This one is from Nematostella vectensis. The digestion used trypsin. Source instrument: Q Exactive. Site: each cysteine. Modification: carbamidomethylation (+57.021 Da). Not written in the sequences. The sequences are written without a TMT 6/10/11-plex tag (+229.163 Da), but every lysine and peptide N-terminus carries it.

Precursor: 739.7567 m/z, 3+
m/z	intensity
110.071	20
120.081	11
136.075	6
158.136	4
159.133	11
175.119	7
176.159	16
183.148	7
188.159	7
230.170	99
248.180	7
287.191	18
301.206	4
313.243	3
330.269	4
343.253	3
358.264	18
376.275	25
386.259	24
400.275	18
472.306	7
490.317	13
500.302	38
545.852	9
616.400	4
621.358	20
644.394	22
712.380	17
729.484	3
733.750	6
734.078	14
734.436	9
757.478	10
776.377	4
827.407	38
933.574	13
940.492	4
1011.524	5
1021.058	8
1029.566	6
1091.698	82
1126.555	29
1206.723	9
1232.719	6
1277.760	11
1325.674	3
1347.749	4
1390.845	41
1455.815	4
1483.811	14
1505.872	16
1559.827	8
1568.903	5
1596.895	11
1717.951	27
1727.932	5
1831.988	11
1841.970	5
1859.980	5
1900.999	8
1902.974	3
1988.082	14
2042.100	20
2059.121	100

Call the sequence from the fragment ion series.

The precursor, m/z 739.7567 with charge state 3+, has neutral mass 2216.248 Da.

y ions in order from the C-terminus, measured from water plus a proton (19.018):
y1 376.275: +357.257 = K(+229.16)
y2 490.317: +114.042 = N
y3 621.358: +131.041 = M
y4 734.436: +113.078 = L/I
y5 1091.698: +357.262 = K(+229.16)
y6 1206.723: +115.025 = D
y7 1277.760: +71.037 = A
y8 1390.845: +113.085 = L/I
y9 1505.872: +115.027 = D
y11 1717.951: +212.079 = a gap that fits D + P (order open)
y12 1831.988: +114.037 = N
Subtracting the last y ion from MH+: 385.27 = a gap that fits R, or G + V, after taking off the terminal +229.16 (order open)

b series (read from the N-terminus; start 1.007, a proton):
b1 287.191: +286.184 = G with the terminal +229.16
b2 386.259: +99.068 = V
b3 500.302: +114.043 = N
b5 712.380: +212.078 = a gap that fits D + P (order open)
b6 827.407: +115.027 = D
b7 940.492: +113.085 = L/I
b8 1011.524: +71.032 = A
b9 1126.555: +115.031 = D
b10 1483.811: +357.256 = K(+229.16)
b11 1596.895: +113.084 = L/I
b12 1727.932: +131.037 = M
b13 1841.970: +114.038 = N
MH+ - H2O - last b ion: 357.27 = K(+229.16)

Reading, N- to C-terminus: GVN<gap 212.078>DLADKLMNK (unresolved stretches are given as masses). L is written for L/I.

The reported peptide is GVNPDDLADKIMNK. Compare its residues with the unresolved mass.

212.078: PD, 212.080 by calculation
Calculated mass 2216.244 Da; observed 2216.248 Da.

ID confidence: 99%
Ion assignments: 230.17: tag ion | 287.19: b1 | 358.26: a2 | 376.28: y1 | 386.26: b2 | 472.31: a3 | 490.32: y2 | 500.30: b3 | 621.36: y3 | 712.38: b5 | 733.75: prec-H2O+++ | 734.08: prec-NH3+++ | 734.44: y4 | 827.41: b6 | 940.49: b7 | 1011.52: b8 | 1091.70: y5 | 1126.56: b9 | 1206.72: y6 | 1277.76: y7 | 1390.85: y8 | 1455.82: a10 | 1483.81: b10 | 1505.87: y9 | 1568.90: a11 | 1596.90: b11 | 1717.95: y11 | 1727.93: b12 | 1831.99: y12 | 1841.97: b13